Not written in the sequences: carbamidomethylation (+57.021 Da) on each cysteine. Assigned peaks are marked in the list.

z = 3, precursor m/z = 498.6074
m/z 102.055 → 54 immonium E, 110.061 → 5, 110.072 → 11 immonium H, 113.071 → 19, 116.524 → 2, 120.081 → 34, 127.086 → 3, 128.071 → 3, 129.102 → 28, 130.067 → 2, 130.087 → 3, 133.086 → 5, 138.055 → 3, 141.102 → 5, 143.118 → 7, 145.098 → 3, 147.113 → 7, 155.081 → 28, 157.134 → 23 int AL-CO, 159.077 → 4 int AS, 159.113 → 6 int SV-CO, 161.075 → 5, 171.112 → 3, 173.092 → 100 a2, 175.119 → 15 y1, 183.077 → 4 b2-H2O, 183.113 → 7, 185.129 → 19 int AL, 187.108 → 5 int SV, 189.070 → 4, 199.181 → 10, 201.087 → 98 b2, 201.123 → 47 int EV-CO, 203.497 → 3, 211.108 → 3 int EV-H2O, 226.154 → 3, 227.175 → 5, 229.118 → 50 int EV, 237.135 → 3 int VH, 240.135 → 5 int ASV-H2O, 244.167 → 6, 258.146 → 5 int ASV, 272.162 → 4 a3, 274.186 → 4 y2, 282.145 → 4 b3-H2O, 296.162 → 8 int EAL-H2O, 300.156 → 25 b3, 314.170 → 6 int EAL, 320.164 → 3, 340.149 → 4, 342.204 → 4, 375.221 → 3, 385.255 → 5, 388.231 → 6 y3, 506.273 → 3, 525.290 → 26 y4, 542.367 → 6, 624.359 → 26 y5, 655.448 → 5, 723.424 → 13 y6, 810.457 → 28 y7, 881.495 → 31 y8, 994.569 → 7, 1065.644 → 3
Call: AEVEALASVVHNVR [99%]
Monoisotopic mass: 1492.7998 Da; Explained intensity: 72%; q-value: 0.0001; Precursor neutral mass: 1492.800 Da

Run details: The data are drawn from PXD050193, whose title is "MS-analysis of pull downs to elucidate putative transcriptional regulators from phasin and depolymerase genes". The biological material was derived from Cupriavidus necator H16. The sample: strain: Re2058/pCB113 (derived from H16); material: promoter pull-down eluate from crude protein extract; medium: mineral salts medium with canola oil and urea; treatment: promoter DNA pull-down. Digested with trypsin. Instrument used: Q Exactive HF. Processing: isotope clusters collapsed and converted to charge 1; other peaks left as measured.